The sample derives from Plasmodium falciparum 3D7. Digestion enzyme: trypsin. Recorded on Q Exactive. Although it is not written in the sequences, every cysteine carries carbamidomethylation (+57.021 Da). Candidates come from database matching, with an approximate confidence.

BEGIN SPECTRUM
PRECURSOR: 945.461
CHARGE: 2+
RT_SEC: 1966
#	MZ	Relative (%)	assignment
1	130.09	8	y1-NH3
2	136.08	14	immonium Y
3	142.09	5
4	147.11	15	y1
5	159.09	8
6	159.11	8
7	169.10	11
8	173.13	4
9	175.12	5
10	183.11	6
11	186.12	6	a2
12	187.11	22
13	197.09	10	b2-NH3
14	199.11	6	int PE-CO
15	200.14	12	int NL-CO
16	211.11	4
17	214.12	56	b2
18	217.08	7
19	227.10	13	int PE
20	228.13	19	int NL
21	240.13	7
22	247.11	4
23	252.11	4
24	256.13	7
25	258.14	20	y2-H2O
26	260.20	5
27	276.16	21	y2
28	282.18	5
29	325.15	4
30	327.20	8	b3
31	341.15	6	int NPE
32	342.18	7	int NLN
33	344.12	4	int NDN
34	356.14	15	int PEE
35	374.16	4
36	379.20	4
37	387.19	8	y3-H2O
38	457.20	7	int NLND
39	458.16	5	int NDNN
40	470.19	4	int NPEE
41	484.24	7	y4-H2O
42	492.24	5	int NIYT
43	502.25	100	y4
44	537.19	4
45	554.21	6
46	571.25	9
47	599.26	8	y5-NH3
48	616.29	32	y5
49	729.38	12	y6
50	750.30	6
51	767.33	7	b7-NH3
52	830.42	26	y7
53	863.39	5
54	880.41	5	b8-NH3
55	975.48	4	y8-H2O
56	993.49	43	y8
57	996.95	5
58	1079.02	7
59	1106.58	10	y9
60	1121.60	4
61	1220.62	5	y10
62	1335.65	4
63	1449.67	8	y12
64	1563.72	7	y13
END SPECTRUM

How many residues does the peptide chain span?
Length: 16 residues.

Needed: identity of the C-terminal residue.
K, lysine.

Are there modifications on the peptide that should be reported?
No, none.

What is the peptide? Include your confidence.
VNLNDNNIYTLNPEEK
Estimated probability: 0.99

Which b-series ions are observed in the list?
b2 and b3.

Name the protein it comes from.
Uncharacterized protein (PF3D7_1013200, Q8IJR3), residues 210 to 225.

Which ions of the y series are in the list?
y1, y2, y4, y5, y6, y7, y8, y9, y10, y12 and y13.

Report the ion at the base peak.
The ion at m/z 502.25 is y4, corresponding to the last 4 residues (PEEK), charge 1+.